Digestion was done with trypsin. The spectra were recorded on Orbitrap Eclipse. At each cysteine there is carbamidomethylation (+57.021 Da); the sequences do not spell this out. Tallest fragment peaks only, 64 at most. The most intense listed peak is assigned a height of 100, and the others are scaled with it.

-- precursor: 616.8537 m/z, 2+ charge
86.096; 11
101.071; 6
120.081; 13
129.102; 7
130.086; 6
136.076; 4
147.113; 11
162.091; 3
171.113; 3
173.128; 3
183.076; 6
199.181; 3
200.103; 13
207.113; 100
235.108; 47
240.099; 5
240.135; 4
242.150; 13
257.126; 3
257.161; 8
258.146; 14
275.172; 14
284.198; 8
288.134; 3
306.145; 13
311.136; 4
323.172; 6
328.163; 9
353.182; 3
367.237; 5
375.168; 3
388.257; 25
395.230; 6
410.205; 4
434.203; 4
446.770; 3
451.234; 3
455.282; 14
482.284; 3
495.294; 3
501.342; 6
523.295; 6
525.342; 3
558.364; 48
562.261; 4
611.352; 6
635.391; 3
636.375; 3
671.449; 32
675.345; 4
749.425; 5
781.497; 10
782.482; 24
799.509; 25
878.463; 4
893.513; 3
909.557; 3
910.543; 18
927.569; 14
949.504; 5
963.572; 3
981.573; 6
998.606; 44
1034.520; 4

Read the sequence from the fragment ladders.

Precursor m/z 616.8537, charge 2+, neutral mass 1231.693 Da.

From a start of water plus a proton (19.018), the y ions read from the C-terminal end:
y1 147.113: +128.095 = K
y2 275.172: +128.059 = Q
y3 388.257: +113.085 = L/I
y4 501.342: +113.085 = L/I
y5 558.364: +57.022 = G
y6 671.449: +113.085 = L/I
y7 799.509: +128.060 = Q
y8 927.569: +128.060 = Q
y9 998.606: +71.037 = A
Gap from the last y ion to MH+: 234.09 = a gap that fits A + Y, or F + S, or H + P (order open)

b series read N-terminus first; origin at a proton (1.007):
b2 235.108: +234.101 = a gap that fits A + Y, or F + S, or H + P (order open)
b3 306.145: +71.037 = A
b4 434.203: +128.058 = Q
b5 562.261: +128.058 = Q
b6 675.345: +113.084 = L/I

Partial sequence: <234.101>AQQLGLLQK. I and L are not distinguished.

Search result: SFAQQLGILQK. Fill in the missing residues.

234.101 Da is SF, whose residues add up to 234.100.
Its calculated mass is 1231.692 Da, and the precursor gives 1231.693.

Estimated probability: 99%
Peaks accounted for: 147.11 y1, 275.17 y2, 388.26 y3, 501.34 y4, 558.36 y5, 671.45 y6, 799.51 y7, 927.57 y8, 998.61 y9, 235.11 b2, 306.15 b3, 434.20 b4, 562.26 b5, 675.35 b6, 129.10 y1-H2O, 130.09 y1-NH3, 257.16 y2-H2O, 258.15 y2-NH3, 782.48 y7-NH3, 910.54 y8-NH3, 981.57 y9-NH3, 288.13 b3-H2O, 207.11 a2, 171.11 internal-LG, 200.10 internal-AQ, 242.15 internal-QL, 257.13 internal-QQ, 284.20 internal-LGI, 328.16 internal-AQQ, 86.10 imm. L/I, 101.07 imm. Q, 120.08 imm. F